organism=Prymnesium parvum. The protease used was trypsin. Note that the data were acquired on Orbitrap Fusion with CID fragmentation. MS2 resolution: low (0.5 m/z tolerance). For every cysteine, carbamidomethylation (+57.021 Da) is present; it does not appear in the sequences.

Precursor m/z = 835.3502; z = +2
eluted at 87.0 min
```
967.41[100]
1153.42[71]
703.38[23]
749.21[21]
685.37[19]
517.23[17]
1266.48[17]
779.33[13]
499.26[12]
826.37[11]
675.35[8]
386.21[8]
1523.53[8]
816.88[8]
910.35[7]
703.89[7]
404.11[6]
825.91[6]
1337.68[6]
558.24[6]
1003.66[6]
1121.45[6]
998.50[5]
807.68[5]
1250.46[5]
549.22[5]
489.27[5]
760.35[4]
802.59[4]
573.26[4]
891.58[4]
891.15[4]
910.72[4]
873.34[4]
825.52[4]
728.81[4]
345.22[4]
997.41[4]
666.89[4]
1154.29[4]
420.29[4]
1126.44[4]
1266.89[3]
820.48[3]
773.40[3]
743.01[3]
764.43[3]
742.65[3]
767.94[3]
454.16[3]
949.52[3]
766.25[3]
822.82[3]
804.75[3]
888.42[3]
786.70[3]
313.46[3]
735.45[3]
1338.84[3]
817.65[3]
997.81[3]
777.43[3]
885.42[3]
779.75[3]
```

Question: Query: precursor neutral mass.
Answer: 1668.686 Da, found by subtracting 1.00728 from the m/z and multiplying the difference by 2.

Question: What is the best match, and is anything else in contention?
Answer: TACALWGMDDECIK - confident

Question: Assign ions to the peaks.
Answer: 967.41: y8, 1153.42: y9, 703.38: b6, 749.21: y12^2+, 685.37: b6-H2O, 517.23: b5, 1266.48: y10, 779.33: y6, 499.26: b5-H2O, 826.37: precursor-H2O^2+, 675.35: a6, 386.21: b4-H2O, 1523.53: b13, 910.35: y7, 404.11: b4, 1337.68: y11, 1121.45: b10, 1250.46: b11, 549.22: y4, 489.27: a5, 760.35: b7, 873.34: b8-H2O, 1154.29: y9 iso1, 420.29: y3, 1338.84: y11 iso1